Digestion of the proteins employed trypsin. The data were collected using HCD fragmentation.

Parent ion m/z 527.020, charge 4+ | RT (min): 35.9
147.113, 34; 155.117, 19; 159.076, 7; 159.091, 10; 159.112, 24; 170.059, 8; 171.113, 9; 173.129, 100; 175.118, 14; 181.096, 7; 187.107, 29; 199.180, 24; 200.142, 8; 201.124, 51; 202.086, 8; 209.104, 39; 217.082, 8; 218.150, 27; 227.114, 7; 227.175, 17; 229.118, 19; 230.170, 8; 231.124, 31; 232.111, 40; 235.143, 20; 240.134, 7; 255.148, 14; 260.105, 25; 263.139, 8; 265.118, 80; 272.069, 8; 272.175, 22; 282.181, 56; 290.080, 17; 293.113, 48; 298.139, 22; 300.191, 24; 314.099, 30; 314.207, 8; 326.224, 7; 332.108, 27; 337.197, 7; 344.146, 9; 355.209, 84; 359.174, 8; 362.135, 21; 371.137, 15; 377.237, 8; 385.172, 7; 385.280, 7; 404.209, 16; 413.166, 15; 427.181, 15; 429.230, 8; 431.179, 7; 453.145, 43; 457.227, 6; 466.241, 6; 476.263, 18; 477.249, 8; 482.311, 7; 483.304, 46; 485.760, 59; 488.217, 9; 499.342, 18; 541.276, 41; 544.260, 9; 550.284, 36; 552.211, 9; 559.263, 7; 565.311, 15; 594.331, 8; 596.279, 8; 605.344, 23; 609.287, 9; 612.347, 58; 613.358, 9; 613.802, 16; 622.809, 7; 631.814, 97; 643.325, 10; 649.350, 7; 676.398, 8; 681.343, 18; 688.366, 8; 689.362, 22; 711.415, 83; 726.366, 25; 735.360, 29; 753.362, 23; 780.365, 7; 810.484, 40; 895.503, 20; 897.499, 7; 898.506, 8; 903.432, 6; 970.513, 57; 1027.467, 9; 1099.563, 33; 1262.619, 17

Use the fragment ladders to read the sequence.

From precursor m/z 527.020 and charge 4+, the neutral mass comes to 2104.051 Da.

y ladder, read from the C-terminal end, beginning with water plus a proton (19.018):
y1 147.113: +128.095 = K
y2 218.150: +71.037 = A
y3 355.209: +137.059 = H
y4 483.304: +128.095 = K
y5 612.347: +129.043 = E
y6 711.415: +99.068 = V
y7 810.484: +99.069 = V
y8 970.513: +160.029 = C(+57.02)
y9 1099.563: +129.050 = E
y10 1262.619: +163.056 = Y
How far from the last y ion to MH+? 842.44 = a stretch of undetermined residues

b series, read from the N-terminus, starting from a proton (1.007):
b2 187.107: +186.100 = possibly S + V
b3 300.191: +113.084 = L/I
b 643.325: +343.134 = a stretch of undetermined residues

Across the two ladders, b 643.325 to the complement of y 1262.619: 200.12 = possibly L/I + S, or T + V

What the steps support is <186.100>L<343.134><200.12>YEC[+57.0215]VVEKHAK; they leave the rest open. Mass does not tell L from I, so L stands for either.

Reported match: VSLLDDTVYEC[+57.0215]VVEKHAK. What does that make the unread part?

Gap 186.100 -> VS (186.100)
Gap 343.134 -> LDD (343.138)
Gap 200.12 -> TV (200.116)
The whole peptide comes to 2104.051 Da, against 2104.051 measured.

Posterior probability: 0.99
Fragment matches: {"y1": 147.113, "a2": 159.112, "b2": 187.107, "int. LL-CO": 199.180, "y2-NH3": 201.124, "int. HA": 209.104, "int. DT": 217.082, "y2": 218.150, "int. LL": 227.175, "int. LD": 229.118, "int. C[+57.0215]V-CO": 232.111, "int. VY-CO": 235.143, "int. C[+57.0215]V": 260.105, "int. VY": 263.139, "int. YE-CO": 265.118, "int. EC[+57.0215]-H2O": 272.069, "b3-H2O": 282.181, "int. EC[+57.0215]": 290.080, "int. YE": 293.113, "b3": 300.191, "int. DDT-H2O": 314.099, "int. SLL": 314.207, "int. DDT": 332.108, "y3-H2O": 337.197, "int. LDD": 344.146, "y3": 355.209, "int. C[+57.0215]VV": 359.174, "int. DDTV": 431.179, "int. YEC[+57.0215]": 453.145, "int. LLDD": 457.227, "int. EKHA": 466.241, "y8-NH3++": 477.249, "y4": 483.304, "y8++": 485.760, "int. EC[+57.0215]VV": 488.217, "y9-H2O++": 541.276, "y9++": 550.284, "int. VYEC[+57.0215]": 552.211, "y5-H2O": 594.331, "y5": 612.347, "y10-H2O++": 622.809, "y10++": 631.814, "b6": 643.325, "y11++": 681.343, "y6": 711.415, "b7-H2O": 726.366, "y7": 810.484, "y15++": 903.432, "y8": 970.513, "y9": 1099.563, "y10": 1262.619}